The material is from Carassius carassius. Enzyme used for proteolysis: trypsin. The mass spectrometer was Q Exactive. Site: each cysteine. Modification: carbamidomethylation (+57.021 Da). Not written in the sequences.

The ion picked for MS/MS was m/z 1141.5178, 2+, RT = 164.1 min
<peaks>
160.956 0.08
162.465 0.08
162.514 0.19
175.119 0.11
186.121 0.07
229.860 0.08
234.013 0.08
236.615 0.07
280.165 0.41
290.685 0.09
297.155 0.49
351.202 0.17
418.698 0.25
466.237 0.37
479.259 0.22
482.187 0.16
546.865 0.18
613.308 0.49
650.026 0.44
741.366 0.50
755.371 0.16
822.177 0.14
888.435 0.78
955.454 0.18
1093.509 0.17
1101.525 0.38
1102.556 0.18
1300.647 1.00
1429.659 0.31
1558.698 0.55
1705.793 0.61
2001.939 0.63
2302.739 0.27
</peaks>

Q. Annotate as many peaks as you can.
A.
175.119,y(1)
280.165,b(3)-H3PO4
297.155,internal PAQ
351.202,b(4)-H3PO4
466.237,y(3)
479.259,b(5)-H3PO4
613.308,y(4)
741.366,y(5)
755.371,b(7)-H3PO4
888.435,y(6)
955.454,b(9)-H3PO4
1300.647,y(10)
1705.793,y(13)
2001.939,y(16)

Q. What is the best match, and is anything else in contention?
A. S(ph)LPAQFEEAQNVFQFYQR (0.99)